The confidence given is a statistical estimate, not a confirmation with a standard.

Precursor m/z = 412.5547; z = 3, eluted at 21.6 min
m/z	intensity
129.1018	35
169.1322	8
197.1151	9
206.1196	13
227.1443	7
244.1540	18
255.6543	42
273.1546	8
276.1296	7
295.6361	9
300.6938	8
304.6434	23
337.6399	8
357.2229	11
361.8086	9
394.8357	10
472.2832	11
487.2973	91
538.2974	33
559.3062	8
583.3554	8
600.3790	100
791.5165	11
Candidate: QQVS(ph)LLAQRL 60%
Neutral mass: 1234.642 Da
Ions assigned:
244.1540: y4²⁺
300.6938: y5²⁺
487.2973: y4
538.2974: b5-H3PO4
583.3554: y5-NH3
600.3790: y5

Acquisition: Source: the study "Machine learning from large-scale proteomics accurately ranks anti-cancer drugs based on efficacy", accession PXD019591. This sample is of Homo sapiens origin. Recorded for this sample: material: cancer cell line. The digest was prepared with trypsin. Run on Q Exactive Plus.